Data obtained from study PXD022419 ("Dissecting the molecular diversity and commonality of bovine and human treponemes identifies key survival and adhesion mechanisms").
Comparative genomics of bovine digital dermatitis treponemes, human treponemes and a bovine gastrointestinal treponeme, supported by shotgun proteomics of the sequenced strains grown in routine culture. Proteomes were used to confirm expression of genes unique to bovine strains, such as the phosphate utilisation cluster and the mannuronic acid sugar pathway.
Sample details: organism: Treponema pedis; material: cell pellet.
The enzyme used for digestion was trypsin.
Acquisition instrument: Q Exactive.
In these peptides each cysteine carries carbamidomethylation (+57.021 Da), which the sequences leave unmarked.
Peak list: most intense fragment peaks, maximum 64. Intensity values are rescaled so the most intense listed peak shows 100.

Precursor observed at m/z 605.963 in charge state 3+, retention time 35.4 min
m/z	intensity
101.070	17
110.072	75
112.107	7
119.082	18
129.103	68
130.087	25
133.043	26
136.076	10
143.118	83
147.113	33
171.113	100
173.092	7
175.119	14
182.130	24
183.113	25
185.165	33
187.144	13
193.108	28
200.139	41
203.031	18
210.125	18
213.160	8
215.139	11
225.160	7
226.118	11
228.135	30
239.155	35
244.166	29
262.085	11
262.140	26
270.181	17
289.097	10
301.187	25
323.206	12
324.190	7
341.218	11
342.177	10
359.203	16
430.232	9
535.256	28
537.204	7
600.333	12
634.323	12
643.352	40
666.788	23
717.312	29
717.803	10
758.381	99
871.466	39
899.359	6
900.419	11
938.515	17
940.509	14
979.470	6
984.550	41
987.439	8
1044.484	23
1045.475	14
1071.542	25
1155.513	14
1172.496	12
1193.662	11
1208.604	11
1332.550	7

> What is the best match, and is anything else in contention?
1. VAVLTCQGSHEVCLDK (confidence 99%)

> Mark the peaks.
101.070 -> Q immonium | 110.072 -> H immonium | 129.103 -> y1-H2O | 130.087 -> y1-NH3 | 133.043 -> C(cam) immonium | 143.118 -> a2 | 147.113 -> y1 | 171.113 -> b2 | 262.140 -> y2 | 270.181 -> b3 | 535.256 -> y4 | 634.323 -> y5 | 666.788 -> y11^2+ | 717.312 -> y12^2+ | 900.419 -> y7 | 1044.484 -> y9 | 1155.513 -> y10-NH3

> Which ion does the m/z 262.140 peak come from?
The peak at m/z 262.140 is the ion y2, which here means the last 2 residues (DK), charge 1+.

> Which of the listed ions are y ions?
y1, y2, y4, y5, y7, y9, y11 and y12.

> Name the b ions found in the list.
b2 and b3.